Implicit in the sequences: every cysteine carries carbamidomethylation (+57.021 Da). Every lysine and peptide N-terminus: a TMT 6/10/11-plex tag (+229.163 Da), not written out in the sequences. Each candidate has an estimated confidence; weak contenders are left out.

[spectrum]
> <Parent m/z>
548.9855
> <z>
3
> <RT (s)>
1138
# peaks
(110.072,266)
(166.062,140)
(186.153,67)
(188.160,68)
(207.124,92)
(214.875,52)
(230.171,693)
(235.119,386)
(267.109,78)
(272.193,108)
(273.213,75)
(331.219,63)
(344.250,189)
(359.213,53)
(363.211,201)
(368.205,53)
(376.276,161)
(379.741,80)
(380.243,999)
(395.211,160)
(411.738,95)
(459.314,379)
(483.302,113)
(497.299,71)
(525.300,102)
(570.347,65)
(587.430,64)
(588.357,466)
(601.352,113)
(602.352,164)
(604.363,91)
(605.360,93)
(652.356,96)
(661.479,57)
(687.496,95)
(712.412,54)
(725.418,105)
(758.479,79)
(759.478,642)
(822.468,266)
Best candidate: KGDPHEM(ox)K (firm)
Monoisotopic mass: 1643.9274 Da; Error: +4.4 ppm; Share of listed intensity explained: 64%; Bond coverage: 5 of 7; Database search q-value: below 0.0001; Source protein: NADH dehydrogenase [ubiquinone] 1 alpha subcomplex subunit 10, mitochondrial (Ndufa10, Q99LC3); Taxon: Mus musculus; Precursor neutral mass: 1643.935 Da; Stretches of unproven order: G2-D3, E6-M7
Matched peaks:
| m/z | ion |
|---|---|
| 380.243 | b3^2+ |
| 230.171 | whole tag |
| 759.478 | b3 |
| 588.357 | y3-CH4SO |
| 459.314 | y2-CH4SO |
| 822.468 | y5-CH4SO |
| 110.072 | immonium H |
| 363.211 | y4-CH4SO^2+ |
| 376.276 | y1 |
| 395.211 | y4^2+ |
| 725.418 | y4-CH4SO |
| 652.356 | y3 |
| 497.299 | b5^2+ |
| 587.430 | b1 |

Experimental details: The specimen is from Mus musculus. Sample details: material: skeletal muscle. Cleaved with trypsin. Instrument | Q Exactive HF.